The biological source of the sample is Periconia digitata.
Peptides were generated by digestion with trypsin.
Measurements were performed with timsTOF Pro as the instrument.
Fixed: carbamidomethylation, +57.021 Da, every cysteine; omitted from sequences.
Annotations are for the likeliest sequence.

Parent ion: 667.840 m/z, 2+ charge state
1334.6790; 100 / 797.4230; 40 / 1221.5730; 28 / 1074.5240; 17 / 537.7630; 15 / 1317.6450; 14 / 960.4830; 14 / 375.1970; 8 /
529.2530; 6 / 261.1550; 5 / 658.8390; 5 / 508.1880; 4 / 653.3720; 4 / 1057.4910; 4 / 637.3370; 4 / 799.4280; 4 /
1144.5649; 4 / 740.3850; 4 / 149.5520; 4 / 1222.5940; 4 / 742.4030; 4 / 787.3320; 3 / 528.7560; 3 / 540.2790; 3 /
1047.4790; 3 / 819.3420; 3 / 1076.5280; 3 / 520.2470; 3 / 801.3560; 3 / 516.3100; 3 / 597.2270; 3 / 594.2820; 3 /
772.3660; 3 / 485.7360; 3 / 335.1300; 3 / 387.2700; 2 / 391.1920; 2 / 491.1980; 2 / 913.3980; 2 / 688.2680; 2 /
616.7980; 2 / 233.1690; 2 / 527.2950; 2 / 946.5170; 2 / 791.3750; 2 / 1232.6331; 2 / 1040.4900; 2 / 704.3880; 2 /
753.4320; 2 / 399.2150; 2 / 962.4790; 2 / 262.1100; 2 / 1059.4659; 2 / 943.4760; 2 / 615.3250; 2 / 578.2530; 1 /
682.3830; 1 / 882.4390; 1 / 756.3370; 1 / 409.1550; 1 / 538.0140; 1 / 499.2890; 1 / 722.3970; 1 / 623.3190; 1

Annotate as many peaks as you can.
ion	m/z
y3 +VLR	387.2700
y4 +E	516.3100
y5 +H	653.3720
y6 +S	740.3850
y7 +G	797.4230
y7(2+)	399.2150
y8 +Y	960.4830
y9 +N	1074.5240
y9(2+)	537.7630
y10 +F	1221.5730
b2 +LF	261.1550
b3 +N	375.1970
b9	1047.4790
y4-NH3	499.2890
y6-H2O	722.3970
y8-NH3	943.4760
y9-NH3	1057.4910
y9-H2O(2+)	528.7560
y9-NH3(2+)	529.2530
b4-H2O	520.2470
b5-NH3	578.2530
b7-H2O	801.3560
a2	233.1690
parent-H2O(2+)	658.8390
parent	1334.6790
int(NYG)	335.1300

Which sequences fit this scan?
LFNYGSHEVLR (prob. 99%)

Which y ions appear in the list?
y3, y4, y5, y6, y7, y8, y9 and y10.

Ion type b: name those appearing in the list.
b2, b3 and b9.